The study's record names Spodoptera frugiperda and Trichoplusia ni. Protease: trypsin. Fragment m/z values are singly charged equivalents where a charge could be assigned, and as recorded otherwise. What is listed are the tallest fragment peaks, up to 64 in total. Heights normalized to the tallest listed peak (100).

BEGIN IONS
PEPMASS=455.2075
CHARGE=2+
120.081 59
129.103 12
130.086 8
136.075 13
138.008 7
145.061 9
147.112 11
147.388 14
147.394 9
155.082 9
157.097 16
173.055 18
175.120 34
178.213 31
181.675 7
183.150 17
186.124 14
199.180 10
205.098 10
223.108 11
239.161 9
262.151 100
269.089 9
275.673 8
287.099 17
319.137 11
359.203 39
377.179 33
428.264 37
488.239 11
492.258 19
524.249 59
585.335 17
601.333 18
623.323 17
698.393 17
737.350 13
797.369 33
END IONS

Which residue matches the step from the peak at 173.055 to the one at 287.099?
Gap 114.044: asparagine (N), residue mass 114.043.

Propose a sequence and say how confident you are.
1. DGNVFDSR	almost certain, 99%

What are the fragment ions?
120.08	F immonium
145.06	a2
173.06	b2
175.12	y1
262.15	y2
269.09	b3-18
287.10	b3
377.18	y3
524.25	y4
623.32	y5
737.35	y6

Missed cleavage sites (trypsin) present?
No missed sites.

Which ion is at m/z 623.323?
The peak at m/z 623.323 belongs to y5, i.e. the last 5 residues (VFDSR), charge 1+.

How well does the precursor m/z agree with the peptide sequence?
The calculated value is m/z 455.2067, and the resulting error is +1.8 ppm.

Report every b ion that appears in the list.
b2 and b3.